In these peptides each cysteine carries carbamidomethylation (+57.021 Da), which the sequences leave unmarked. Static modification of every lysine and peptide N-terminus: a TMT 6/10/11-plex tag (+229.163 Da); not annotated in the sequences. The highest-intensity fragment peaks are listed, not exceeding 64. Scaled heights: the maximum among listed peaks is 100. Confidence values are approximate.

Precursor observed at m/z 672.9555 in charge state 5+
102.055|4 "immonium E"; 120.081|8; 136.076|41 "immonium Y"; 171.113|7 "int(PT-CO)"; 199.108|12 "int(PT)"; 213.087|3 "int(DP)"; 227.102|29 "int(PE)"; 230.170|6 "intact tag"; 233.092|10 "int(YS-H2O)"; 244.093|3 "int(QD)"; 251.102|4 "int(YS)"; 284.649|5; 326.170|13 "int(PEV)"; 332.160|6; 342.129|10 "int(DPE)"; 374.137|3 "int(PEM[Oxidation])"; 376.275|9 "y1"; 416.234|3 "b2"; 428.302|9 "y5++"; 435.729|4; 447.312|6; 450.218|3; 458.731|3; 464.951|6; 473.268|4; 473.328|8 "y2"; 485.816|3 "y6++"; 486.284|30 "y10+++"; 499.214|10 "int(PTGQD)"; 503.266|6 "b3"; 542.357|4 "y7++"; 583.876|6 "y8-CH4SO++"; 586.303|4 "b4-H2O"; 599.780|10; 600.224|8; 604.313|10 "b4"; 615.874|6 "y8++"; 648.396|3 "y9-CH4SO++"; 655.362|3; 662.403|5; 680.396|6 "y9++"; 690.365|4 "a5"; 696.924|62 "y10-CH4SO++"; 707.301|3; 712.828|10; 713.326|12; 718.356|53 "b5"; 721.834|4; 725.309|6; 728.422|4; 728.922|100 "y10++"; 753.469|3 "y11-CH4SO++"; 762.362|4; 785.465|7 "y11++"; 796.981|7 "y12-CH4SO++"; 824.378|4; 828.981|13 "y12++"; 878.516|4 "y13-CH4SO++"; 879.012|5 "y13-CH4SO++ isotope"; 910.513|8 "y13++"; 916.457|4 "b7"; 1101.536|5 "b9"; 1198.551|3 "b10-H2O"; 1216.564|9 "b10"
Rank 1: EGSTNPTGQDPEVYSLPEM[Oxidation]IDILRPK [99%]
Molecular formula: C141[13C]8H240N34[15N]2O49S
Theoretical neutral mass: 3359.7325 Da
Error: +2.6 ppm
Matched intensity: 82%
Neutral mass: 3359.741 Da
Order not shown by the fragments: E1-G2, P6-T7, G8-Q9, P11-V13, I22-R24

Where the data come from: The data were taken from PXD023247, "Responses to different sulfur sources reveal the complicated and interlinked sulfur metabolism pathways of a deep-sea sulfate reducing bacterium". Sample origin: Oceanidesulfovibrio marinus. Conditions of this sample: run type: fraction series; strain: CS1; material: cells. The digestion used trypsin. Instrument: Q Exactive Plus (fragmentation by HCD).